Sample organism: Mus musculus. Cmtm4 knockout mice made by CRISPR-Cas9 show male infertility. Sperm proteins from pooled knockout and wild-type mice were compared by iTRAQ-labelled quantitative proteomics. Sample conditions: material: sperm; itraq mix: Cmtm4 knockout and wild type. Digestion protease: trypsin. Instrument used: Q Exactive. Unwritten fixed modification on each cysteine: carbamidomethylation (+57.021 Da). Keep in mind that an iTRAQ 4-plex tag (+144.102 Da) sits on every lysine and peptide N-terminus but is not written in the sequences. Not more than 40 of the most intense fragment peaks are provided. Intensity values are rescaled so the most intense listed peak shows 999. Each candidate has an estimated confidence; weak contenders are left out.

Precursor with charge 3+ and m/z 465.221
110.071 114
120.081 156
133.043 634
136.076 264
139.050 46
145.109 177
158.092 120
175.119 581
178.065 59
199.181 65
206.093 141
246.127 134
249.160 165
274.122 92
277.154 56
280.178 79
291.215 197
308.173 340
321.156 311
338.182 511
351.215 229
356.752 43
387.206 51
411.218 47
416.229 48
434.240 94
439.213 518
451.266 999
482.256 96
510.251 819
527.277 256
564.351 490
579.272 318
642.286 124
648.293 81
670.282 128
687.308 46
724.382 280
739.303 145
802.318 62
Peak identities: 451.266 = y3; 510.251 = b3; 133.043 = C(cam) immonium; 175.119 = y1; 439.213 = b2; 338.182 = y2; 564.351 = y4; 308.173 = b1; 321.156 = y2-NH3; 724.382 = y5; 136.076 = Y immonium; 145.109 = tag ion; 249.160 = int(LY-CO); 246.127 = int(CL-CO); 670.282 = b4; 642.286 = a4; 158.092 = y1-NH3; 482.256 = a3; 434.240 = y3-NH3; 274.122 = int(CL); 280.178 = a1; 277.154 = int(LY); 387.206 = int(CLL); 411.218 = a2
Peptide call: YMACCLLYR
Assignment confidence: firm
Molecular formula: C58[13C]3H96N15[15N]O15S3
Matched intensity: 78%
Backbone bonds with an ion: 8 of 8
Neutral mass: 1392.641 Da
Order taken from the database: none